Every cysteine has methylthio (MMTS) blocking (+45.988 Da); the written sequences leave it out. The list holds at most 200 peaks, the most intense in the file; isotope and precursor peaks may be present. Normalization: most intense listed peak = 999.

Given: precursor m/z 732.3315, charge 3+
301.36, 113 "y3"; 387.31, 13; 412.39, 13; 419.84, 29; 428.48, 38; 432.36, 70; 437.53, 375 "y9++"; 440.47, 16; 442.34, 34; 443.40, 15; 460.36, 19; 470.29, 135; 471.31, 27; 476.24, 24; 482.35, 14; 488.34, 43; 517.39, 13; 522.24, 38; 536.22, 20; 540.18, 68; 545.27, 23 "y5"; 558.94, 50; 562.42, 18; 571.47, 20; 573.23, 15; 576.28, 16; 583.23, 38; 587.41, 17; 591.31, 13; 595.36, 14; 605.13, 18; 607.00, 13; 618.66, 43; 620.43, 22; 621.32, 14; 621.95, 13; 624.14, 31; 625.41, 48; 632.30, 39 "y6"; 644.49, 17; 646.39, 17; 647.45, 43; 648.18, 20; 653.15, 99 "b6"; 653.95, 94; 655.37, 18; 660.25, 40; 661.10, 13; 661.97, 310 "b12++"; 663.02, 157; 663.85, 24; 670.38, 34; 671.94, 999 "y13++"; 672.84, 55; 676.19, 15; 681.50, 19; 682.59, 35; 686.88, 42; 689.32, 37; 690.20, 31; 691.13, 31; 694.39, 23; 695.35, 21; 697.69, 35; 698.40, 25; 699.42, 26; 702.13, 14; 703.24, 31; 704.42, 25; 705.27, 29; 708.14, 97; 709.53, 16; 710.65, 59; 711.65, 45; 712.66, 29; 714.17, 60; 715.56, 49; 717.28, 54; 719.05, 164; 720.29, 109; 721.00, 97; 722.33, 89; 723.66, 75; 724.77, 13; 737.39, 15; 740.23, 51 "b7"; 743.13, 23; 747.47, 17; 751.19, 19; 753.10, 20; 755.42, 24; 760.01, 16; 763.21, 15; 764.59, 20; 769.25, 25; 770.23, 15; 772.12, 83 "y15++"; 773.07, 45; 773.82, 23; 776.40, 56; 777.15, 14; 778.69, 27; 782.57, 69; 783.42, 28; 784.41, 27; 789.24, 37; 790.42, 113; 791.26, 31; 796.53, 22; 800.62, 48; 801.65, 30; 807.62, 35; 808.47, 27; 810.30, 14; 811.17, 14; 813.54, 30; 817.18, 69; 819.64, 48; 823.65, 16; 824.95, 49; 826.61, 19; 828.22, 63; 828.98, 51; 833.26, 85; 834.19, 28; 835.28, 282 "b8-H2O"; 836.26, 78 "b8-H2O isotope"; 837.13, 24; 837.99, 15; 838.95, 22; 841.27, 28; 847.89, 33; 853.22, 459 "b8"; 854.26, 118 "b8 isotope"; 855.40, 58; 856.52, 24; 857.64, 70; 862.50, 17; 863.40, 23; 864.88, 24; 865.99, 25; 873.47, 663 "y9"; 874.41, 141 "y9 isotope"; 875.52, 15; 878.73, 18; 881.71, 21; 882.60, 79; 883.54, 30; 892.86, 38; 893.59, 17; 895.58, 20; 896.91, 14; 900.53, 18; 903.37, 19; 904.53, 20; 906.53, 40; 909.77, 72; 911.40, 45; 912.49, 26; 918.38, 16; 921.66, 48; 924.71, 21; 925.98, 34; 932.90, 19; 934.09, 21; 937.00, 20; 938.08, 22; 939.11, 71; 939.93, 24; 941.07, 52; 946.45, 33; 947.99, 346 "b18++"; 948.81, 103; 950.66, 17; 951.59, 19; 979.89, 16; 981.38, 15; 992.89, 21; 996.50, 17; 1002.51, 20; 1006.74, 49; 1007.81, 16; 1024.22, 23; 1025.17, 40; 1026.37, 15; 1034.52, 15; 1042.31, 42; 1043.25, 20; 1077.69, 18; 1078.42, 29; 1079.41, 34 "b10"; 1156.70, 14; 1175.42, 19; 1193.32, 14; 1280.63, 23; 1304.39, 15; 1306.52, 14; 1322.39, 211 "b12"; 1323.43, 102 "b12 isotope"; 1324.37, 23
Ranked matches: {"CGFGELSLPENEPGSSIMPGK": "near certain, 99%"}
Mods: only the fixed ones
Theoretical neutral mass: 2193.9745 Da
Backbone bonds with an ion: 8 of 20
Precursor neutral mass: 2193.973 Da
Order not shown by the fragments: C1-L6, P9-E10, N11-E12, P13-S15, I17-M18, P19-K21

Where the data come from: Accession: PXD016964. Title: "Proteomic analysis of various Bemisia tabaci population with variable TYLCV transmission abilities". Taxonomy: Bemisia tabaci. Experimental condition: material: whole adult insects; medium: cotton seedlings. Protein digestion was performed with trypsin. The instrument in this experiment was LTQ Orbitrap Velos. Fragment m/z values are accurate only to about 0.5.